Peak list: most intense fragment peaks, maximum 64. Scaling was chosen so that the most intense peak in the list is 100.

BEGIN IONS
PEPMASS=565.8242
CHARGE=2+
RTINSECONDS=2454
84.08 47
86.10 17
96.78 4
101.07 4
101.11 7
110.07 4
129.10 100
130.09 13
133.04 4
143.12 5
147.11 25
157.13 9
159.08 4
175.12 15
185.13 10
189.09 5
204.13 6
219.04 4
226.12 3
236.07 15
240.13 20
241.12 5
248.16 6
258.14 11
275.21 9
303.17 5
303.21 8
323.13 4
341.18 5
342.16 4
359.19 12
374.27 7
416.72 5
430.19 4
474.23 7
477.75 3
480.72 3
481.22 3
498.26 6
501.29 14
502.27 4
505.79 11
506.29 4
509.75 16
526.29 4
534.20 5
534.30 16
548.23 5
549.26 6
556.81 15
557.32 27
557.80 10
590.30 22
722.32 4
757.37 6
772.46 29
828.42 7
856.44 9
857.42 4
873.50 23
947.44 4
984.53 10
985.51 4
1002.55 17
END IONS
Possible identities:
1) KETPATEVKK [99%]
Elemental formula: C49H87N13O17 | Share of listed intensity explained: 52% | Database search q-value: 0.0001 | Observed mass: 1129.634 Da | Residues whose order the peaks leave open: P4-E7
Fragment assignments: y1 +K 147.11, y2 +K 275.21, y3 +V 374.27, y7 772.46, y8 +T 873.50, y9 +E 1002.55, b2 +KE 258.14, b3 +T 359.19, b7 757.37, b8 +V 856.44, b9 +K 984.53, y1-H2O 129.10, y1-NH3 130.09, y9-NH3 985.51, b2-H2O 240.13, b2-NH3 241.12, b3-H2O 341.18, b3-NH3 342.16, a1 101.11, internal PATEV 498.26, Imm-K-NH3 84.08

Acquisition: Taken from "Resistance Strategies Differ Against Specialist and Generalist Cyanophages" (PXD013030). Sample conditions: organism: Synechococcus; treatment: cyanophage infection. The protease used was trypsin. The spectra come from Q Exactive, and fragmentation was by HCD.